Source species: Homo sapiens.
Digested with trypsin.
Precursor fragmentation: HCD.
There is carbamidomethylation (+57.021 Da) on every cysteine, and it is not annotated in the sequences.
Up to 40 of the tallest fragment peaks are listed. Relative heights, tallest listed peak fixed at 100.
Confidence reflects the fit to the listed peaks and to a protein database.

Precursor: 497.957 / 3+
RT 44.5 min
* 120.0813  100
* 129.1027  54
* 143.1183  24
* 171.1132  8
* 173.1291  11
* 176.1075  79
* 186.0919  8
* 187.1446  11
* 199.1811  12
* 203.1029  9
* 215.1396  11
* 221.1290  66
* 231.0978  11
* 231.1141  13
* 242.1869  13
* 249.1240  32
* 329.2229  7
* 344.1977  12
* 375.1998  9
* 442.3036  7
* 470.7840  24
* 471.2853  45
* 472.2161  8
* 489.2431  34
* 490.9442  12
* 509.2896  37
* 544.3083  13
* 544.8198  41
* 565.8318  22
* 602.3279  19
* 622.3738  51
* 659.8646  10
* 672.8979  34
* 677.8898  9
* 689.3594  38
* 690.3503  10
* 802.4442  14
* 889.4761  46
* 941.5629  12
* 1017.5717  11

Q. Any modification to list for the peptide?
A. No, nothing to report.

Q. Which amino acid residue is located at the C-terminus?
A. It is lysine (K).

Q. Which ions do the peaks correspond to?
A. {"immonium F": 120.0813, "y1-18": 129.1027, "internal TL-28": 187.1446, "internal TL": 215.1396, "a2": 221.1290, "b2-18": 231.1141, "internal LK": 242.1869, "b2": 249.1240, "b3-18": 344.1977, "y3": 375.1998, "internal LLKS": 442.3036, "y4-17": 472.2161, "y4": 489.2431, "y9^2": 509.2896, "y10^2": 565.8318, "y5": 602.3279, "y11^2": 622.3738, "y12^2": 672.8979, "y6": 689.3594, "y7": 802.4442, "y8": 889.4761, "y9": 1017.5717}

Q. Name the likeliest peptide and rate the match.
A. FTLLKSLSLNNNK
Confidence: near certain, 99%

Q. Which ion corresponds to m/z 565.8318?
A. It is y10^2 at m/z 565.8318: the last 10 residues (LKSLSLNNNK), charge 2+.

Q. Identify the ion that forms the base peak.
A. Peak m/z 120.0813 -> immonium F: the immonium ion of phenylalanine.

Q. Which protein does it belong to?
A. Leucine-rich repeat-containing protein 57 (LRRC57, Q8N9N7), residues 61 to 73.